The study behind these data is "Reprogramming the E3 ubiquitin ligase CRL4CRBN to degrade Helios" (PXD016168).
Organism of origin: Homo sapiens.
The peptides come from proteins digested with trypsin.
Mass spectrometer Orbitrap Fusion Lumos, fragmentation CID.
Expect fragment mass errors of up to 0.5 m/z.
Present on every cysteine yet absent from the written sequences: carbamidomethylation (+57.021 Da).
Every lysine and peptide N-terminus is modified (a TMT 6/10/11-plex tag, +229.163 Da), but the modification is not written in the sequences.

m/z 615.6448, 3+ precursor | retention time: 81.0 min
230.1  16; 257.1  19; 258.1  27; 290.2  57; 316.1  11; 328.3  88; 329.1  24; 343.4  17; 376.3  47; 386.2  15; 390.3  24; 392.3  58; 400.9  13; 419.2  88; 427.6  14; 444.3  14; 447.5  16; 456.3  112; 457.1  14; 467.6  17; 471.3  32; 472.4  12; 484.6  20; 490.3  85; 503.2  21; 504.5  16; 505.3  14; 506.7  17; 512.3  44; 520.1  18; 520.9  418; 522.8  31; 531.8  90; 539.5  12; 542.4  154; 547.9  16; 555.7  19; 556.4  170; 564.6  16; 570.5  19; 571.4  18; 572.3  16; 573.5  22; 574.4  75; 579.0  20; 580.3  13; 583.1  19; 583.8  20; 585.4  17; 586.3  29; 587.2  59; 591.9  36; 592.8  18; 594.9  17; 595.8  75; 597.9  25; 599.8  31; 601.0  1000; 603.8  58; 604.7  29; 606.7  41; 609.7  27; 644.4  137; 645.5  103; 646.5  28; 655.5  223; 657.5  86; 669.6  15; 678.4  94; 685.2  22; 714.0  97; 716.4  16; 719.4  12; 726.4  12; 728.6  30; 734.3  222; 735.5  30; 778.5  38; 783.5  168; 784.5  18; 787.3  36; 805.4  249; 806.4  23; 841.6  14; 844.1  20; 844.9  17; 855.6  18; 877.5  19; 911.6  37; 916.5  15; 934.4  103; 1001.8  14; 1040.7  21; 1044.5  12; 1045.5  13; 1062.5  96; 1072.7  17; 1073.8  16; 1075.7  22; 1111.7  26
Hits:
- IQALQQQ[Deamidated]ADEAEDR, 99%
Modified residues: deamidation on Q7; Elemental formula: C73[13C]4H126N21[15N]O30; Calculated monoisotopic mass: 1843.9115 Da; Precursor error: +0.6 ppm; Cleavages seen: 10 of 13; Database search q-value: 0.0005; Protein: Tropomyosin alpha-4 chain (TPM4, P67936); Position in protein: 14-27; Organism: Homo sapiens
Fragment matches: 290.2 [y2]; 328.3 [b4²⁺]; 419.2 [y3]; 456.3 [b6²⁺]; 471.3 [b2]; 472.4 [b2 iso1]; 490.3 [y4]; 520.9 [b7²⁺]; 522.8 [y9-H2O²⁺]; 531.8 [y9²⁺]; 542.4 [b3]; 556.4 [b8²⁺]; 595.8 [y10²⁺]; 655.5 [b4]; 678.4 [b10²⁺]; 714.0 [b11²⁺]; 734.3 [y6]; 735.5 [y6 iso1]; 778.5 [b12²⁺]; 783.5 [b5]; 784.5 [b5 iso1]; 805.4 [y7]; 806.4 [y7 iso1]; 911.6 [b6]; 934.4 [y8]; 1040.7 [b7]; 1062.5 [y9]; 1111.7 [b8]